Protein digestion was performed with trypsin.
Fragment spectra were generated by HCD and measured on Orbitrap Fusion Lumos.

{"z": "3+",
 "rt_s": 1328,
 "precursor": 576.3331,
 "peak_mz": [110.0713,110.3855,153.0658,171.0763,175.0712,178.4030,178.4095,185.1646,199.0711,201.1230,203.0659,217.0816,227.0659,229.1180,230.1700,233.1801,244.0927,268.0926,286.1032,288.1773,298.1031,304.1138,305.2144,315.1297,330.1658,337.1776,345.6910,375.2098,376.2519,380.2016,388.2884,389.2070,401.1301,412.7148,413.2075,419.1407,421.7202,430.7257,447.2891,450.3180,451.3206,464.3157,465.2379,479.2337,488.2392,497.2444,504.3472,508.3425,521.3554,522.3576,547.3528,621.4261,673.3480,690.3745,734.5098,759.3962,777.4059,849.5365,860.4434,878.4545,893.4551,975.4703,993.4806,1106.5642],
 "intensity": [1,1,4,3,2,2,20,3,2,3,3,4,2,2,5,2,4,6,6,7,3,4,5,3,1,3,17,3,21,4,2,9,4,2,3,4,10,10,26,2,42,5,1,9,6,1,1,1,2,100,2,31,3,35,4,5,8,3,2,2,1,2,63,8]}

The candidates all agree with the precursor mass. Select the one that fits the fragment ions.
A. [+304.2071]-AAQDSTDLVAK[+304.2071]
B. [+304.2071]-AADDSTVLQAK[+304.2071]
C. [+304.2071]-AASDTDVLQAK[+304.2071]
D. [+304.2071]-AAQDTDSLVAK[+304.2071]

Answer: A, [+304.2071]-AAQDSTDLVAK[+304.2071]. Count of matched b and y ions: 12 for A, 4 for B, 4 for C and 9 for D.

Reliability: confident
Fragment ions: 175.0712 [internal DS-CO], 199.0711 [internal TD-H2O], 201.1230 [internal DL-CO], 203.0659 [internal DS], 217.0816 [internal TD], 229.1180 [internal DL], 244.0927 [internal QD], 286.1032 [internal DST-H2O], 304.1138 [internal DST], 305.2144 [tag ion], 315.1297 [internal AQD], 330.1658 [internal TDL], 376.2519 [b1], 419.1407 [internal DSTD], 447.2891 [b2], 451.3206 [y1], 504.3472 [y2-H2O], 522.3576 [y2], 547.3528 [a3], 621.4261 [y3], 673.3480 [b4-NH3], 690.3745 [b4], 734.5098 [y4], 759.3962 [b5-H2O], 777.4059 [b5], 849.5365 [y5], 860.4434 [b6-H2O], 878.4545 [b6], 975.4703 [b7-H2O], 993.4806 [b7], 1106.5642 [b8]